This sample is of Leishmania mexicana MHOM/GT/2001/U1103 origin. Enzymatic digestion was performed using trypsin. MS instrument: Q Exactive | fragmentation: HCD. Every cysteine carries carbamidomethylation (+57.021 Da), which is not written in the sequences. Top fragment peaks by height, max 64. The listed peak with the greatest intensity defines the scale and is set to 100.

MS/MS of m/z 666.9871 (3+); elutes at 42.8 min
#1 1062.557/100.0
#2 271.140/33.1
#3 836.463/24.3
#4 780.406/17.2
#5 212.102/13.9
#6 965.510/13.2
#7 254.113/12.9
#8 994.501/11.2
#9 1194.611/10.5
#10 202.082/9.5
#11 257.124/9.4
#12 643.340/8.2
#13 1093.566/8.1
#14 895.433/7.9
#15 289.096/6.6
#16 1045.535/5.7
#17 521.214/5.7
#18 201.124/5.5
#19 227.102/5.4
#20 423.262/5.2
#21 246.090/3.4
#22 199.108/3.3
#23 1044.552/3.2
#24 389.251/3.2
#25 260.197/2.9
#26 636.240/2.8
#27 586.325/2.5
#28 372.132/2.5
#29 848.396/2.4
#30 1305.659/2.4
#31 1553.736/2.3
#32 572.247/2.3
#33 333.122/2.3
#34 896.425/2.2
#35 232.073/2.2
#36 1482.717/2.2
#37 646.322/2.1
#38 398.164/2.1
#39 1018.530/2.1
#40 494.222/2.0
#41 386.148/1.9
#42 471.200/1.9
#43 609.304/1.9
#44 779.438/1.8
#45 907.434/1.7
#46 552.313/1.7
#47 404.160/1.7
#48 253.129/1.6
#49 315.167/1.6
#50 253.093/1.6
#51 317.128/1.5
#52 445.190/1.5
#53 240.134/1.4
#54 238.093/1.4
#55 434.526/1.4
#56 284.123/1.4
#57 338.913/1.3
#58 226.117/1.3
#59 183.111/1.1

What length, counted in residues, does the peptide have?
18 residues long.

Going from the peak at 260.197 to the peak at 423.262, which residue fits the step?
The match is tyrosine (Y): gap 163.065, residue mass 163.063.

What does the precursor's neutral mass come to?
Computed: 1997.939 Da. Method: (m/z − 1.00728) × 3.

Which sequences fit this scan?
#1 ISGGMACQTVVDHGYYLK | 0.99

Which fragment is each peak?
183.111 b2-H2O; 201.124 b2; 202.082 int SGG; 240.134 b3-H2O; 246.090 int GGM; 260.197 y2; 315.167 b4; 317.128 int GGMA; 333.122 int SGGM; 423.262 y3; 521.214 int HGYY; 586.325 y4; 643.340 y5; 780.406 y6; 895.433 y7; 994.501 y8; 1093.566 y9; 1194.611 y10; 1305.659 y11-NH3; 1482.717 y12; 1553.736 y13

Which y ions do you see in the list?
y2, y3, y4, y5, y6, y7, y8, y9, y10, y12 and y13.

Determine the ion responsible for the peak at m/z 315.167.
The identity of the m/z 315.167 peak is b4: the first 4 residues (ISGG), charge 1+.